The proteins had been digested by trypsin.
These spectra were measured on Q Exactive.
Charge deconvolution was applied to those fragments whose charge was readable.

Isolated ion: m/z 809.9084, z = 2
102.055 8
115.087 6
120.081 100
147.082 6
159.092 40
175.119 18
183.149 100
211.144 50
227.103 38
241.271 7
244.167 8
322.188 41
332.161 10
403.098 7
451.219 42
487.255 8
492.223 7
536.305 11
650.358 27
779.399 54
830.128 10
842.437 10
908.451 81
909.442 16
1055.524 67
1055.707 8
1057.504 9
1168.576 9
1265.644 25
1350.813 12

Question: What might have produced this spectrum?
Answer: [-17.0265]-QLEPLFEESQIFR (almost certain)

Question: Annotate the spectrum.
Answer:
  102.055 imm E
  120.081 imm F
  175.119 y1
  183.149 int PL-CO
  211.144 int PL
  227.103 int EP
  322.188 y2
  451.219 b4
  487.255 int EPLF
  650.358 y5
  779.399 y6
  908.451 y7
  1055.524 y8
  1265.644 y10